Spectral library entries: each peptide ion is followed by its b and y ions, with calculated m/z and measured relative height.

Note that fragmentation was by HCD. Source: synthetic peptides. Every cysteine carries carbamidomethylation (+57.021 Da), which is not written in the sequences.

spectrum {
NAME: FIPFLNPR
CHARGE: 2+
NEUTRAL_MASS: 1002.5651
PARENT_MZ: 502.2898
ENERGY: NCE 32
	{175.119, 86} <y1+>
	{261.160, 78} <b2+>
	{272.172, 16} <y2+>
	{372.214, 100} <y6++>
	{499.299, 74} <y4+>
	{646.367, 48} <y5+>
	{743.420, 60} <y6+>
}

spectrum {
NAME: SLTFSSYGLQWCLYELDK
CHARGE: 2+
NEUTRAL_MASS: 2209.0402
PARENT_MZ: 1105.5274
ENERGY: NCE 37
	{147.113, 38} <y1+>
	{201.123, 100} <b2+>
	{262.140, 55} <y2+>
	{302.171, 33} <b3+>
	{375.224, 35} <y3+>
	{504.266, 49} <y4+>
	{667.330, 54} <y5+>
	{780.414, 36} <y6+>
	{940.444, 52} <y7+>
	{1126.524, 50} <y8+>
	{1254.582, 15} <y9+>
	{1424.688, 17} <y11+>
}

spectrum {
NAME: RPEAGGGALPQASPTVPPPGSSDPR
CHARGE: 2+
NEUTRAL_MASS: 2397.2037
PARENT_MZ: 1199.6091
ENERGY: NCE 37
	{175.119, 10} <y1+>
	{254.161, 4} <b2+>
	{272.172, 100} <y2+>
	{383.204, 1} <b3+>
	{625.305, 1} <b7+>
	{696.342, 1} <b8+>
	{809.426, 2} <b9+>
	{812.390, 1} <y8+>
	{909.442, 4} <y9+>
	{1008.511, 1} <y10+>
	{1105.575, 1} <b12+>
	{1192.607, 1} <b13+>
	{1206.611, 1} <y12+>
	{1489.776, 2} <b16+>
	{1589.792, 1} <y16+>
}

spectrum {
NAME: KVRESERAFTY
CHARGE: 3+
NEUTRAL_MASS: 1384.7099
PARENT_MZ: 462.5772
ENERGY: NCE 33
	{182.081, 100} <y1+>
	{283.129, 14} <y2+>
	{443.249, 12} <b7++>
	{478.767, 11} <b8++>
	{552.301, 34} <b9++>
	{602.825, 21} <b10++>
	{629.315, 54} <y10++>
	{729.389, 3} <b6+>
}

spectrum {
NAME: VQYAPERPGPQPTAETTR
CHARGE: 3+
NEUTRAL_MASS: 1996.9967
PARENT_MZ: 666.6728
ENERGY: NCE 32
	{175.119, 2} <y1+>
	{228.134, 32} <b2+>
	{276.167, 1} <y2+>
	{377.214, 2} <y3+>
	{388.201, 2} <y7++>
	{391.198, 8} <b3+>
	{462.235, 1} <b4+>
	{506.257, 1} <y4+>
	{577.294, 1} <y5+>
	{577.794, 1} <y11++>
	{655.844, 4} <y12++>
	{678.342, 1} <y6+>
	{711.362, 1} <b13++>
	{720.365, 1} <y13++>
	{746.881, 1} <b14++>
	{768.892, 59} <y14++>
	{775.394, 7} <y7+>
	{804.410, 34} <y15++>
	{885.942, 100} <y16++>
	{949.971, 2} <y17++>
	{998.505, 1} <b9+>
	{1000.506, 1} <y9+>
	{1154.580, 5} <y11+>
}

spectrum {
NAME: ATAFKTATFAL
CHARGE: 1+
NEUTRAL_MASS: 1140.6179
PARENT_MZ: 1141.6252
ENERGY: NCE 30
	{173.092, 7} <b2+>
	{244.129, 27} <b3+>
	{391.198, 57} <b4+>
	{519.293, 28} <b5+>
	{620.340, 100} <b6+>
	{691.377, 48} <b7+>
	{751.435, 24} <y7+>
	{792.425, 22} <b8+>
	{939.493, 21} <b9+>
	{1010.531, 22} <b10+>
}

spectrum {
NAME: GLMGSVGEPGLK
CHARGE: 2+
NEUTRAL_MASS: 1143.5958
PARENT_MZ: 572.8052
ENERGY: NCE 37
	{147.113, 4} <y1+>
	{171.113, 11} <b2+>
	{260.197, 4} <y2+>
	{302.153, 2} <b3+>
	{317.218, 4} <y3+>
	{359.175, 2} <b4+>
	{414.271, 100} <y4+>
	{543.314, 2} <y5+>
	{600.335, 32} <y6+>
	{699.404, 13} <y7+>
	{786.436, 12} <y8+>
	{843.457, 40} <y9+>
	{974.498, 10} <y10+>
}

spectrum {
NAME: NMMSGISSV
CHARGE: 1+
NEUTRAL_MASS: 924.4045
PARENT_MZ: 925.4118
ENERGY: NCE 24
	{205.118, 1} <y2+>
	{246.091, 14} <b2+>
	{292.150, 8} <y3+>
	{377.131, 19} <b3+>
	{405.234, 2} <y4+>
	{462.256, 9} <y5+>
	{464.163, 18} <b4+>
	{521.185, 30} <b5+>
	{549.288, 38} <y6+>
	{634.269, 100} <b6+>
	{680.328, 29} <y7+>
	{721.301, 36} <b7+>
	{808.333, 16} <b8+>
	{811.369, 4} <y8+>
}

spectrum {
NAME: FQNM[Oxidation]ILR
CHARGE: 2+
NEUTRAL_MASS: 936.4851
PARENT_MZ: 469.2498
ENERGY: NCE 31
	{175.119, 51} <y1+>
	{276.134, 36} <b2+>
	{288.203, 18} <y2+>
	{395.716, 8} <y6++>
	{401.287, 17} <y3+>
	{548.323, 12} <y4+>
	{662.365, 100} <y5+>
	{790.424, 20} <y6+>
}

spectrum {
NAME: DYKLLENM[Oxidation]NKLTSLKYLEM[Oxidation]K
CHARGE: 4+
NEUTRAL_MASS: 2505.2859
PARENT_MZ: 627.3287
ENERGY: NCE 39
	{147.113, 100} <y1+>
	{212.099, 8} <y3++>
	{279.098, 14} <b2+>
	{294.148, 82} <y2+>
	{350.173, 11} <y5++>
	{407.193, 19} <b3+>
	{414.220, 10} <y6++>
	{423.191, 40} <y3+>
	{520.277, 73} <b4+>
	{536.275, 56} <y4+>
	{633.361, 23} <b5+>
	{699.338, 76} <y5+>
	{762.403, 21} <b6+>
	{827.433, 22} <y6+>
	{1027.549, 12} <y8+>
}

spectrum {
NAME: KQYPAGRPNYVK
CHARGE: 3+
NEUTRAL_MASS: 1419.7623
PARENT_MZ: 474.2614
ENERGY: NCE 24
	{147.113, 21} <y1+>
	{246.181, 2} <y2+>
	{257.161, 3} <b2+>
	{310.674, 1} <y5++>
	{401.222, 2} <b7++>
	{417.235, 1} <y7++>
	{420.224, 7} <b3+>
	{452.754, 1} <y8++>
	{501.280, 42} <y9++>
	{506.770, 10} <b9++>
	{582.812, 88} <y10++>
	{588.301, 32} <b10++>
	{620.340, 4} <y5+>
	{637.836, 62} <b11++>
	{646.841, 100} <y11++>
	{833.463, 1} <y7+>
	{904.500, 1} <y8+>
	{1001.553, 11} <y9+>
}

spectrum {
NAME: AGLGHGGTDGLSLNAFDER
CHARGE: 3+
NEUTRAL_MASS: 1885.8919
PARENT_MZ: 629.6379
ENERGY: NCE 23
	{175.119, 3} <y1+>
	{242.150, 1} <b3+>
	{299.171, 1} <b4+>
	{304.162, 18} <y2+>
	{376.172, 9} <y6++>
	{383.678, 1} <b9++>
	{412.188, 8} <b10++>
	{419.188, 16} <y3+>
	{432.714, 14} <y7++>
	{436.230, 1} <b5+>
	{468.730, 16} <b11++>
	{476.230, 12} <y8++>
	{512.246, 36} <b12++>
	{532.772, 1} <y9++>
	{566.257, 53} <y4+>
	{568.788, 7} <b13++>
	{625.810, 24} <b14++>
	{637.294, 49} <y5+>
	{651.321, 1} <b8+>
	{661.328, 34} <b15++>
	{726.342, 1} <y14++>
	{734.863, 1} <b16++>
	{751.337, 100} <y6+>
	{766.348, 5} <b9+>
	{792.376, 1} <b17++>
	{823.369, 31} <b10+>
	{823.382, 31} <y16++>
	{864.421, 25} <y7+>
	{936.453, 42} <b11+>
	{951.453, 32} <y8+>
	{1023.485, 28} <b12+>
	{1136.569, 7} <b13+>
}

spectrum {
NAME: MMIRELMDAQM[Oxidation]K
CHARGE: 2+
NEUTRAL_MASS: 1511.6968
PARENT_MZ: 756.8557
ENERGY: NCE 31
	{147.113, 34} <y1+>
	{263.088, 7} <b2+>
	{294.148, 29} <y2+>
	{493.244, 36} <y4+>
	{510.737, 11} <b8++>
	{532.273, 12} <b4+>
	{546.256, 9} <b9++>
	{608.271, 8} <y5+>
	{610.285, 7} <b10++>
	{661.316, 5} <b5+>
	{683.803, 7} <b11++>
	{774.400, 21} <b6+>
	{852.395, 5} <y7+>
	{905.441, 22} <b7+>
	{1020.468, 100} <b8+>
	{1091.505, 45} <b9+>
	{1219.563, 57} <b10+>
	{1366.599, 12} <b11+>
}

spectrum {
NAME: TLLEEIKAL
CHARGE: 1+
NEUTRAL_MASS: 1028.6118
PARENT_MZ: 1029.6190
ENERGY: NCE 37
	{132.102, 6} <y1+>
	{215.139, 100} <b2+>
	{328.223, 30} <b3+>
	{331.234, 16} <y3+>
	{457.266, 25} <b4+>
	{586.308, 16} <b5+>
}